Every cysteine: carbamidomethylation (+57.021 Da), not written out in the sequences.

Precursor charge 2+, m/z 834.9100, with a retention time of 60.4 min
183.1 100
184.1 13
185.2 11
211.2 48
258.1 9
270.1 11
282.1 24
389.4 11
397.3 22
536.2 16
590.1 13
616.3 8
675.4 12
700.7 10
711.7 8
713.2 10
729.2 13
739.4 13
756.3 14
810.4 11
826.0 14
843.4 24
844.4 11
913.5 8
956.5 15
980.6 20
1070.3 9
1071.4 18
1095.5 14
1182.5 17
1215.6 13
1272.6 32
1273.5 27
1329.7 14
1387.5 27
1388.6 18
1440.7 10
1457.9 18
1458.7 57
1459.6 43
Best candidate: PIADGGSDISGYFLEK (0.99)
PTMs: none | Chemical formula: C75H113N17O26 | Theoretical neutral mass: 1667.8043 Da | Error: +0.7 ppm | Cleavages seen: 10 of 15 | Taxon: Homo sapiens | Measured neutral mass: 1667.805 Da | Residues the ladder does not order: P1-I2, G6-S7, G11-Y12, L14-K16
What each peak is:
183.1	a2
211.2	b2
258.1	y2-H2O
282.1	b3
389.4	y3
397.3	b4
536.2	y4
713.2	b8
739.4	y6-NH3
756.3	y6
826.0	precursor-H2O^2
843.4	y7
844.4	y7 13C
913.5	b10
956.5	y8
1071.4	y9
1215.6	y11
1272.6	y12
1273.5	y12 13C
1387.5	y13
1388.6	y13 13C
1440.7	y14-H2O
1458.7	y14
1459.6	y14 13C

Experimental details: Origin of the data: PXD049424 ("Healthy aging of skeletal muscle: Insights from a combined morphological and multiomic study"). The sample analysed here came from Homo sapiens. Conditions of this sample: material: skeletal muscle biopsy; clinical group: healthy (no neuromuscular disorder); extract: whole tissue protein lysate, tryptic digest. Peptides were produced with trypsin as the protease. Data were collected with HCD fragmentation on Orbitrap Fusion Lumos. Fragment tolerance: 0.5 m/z.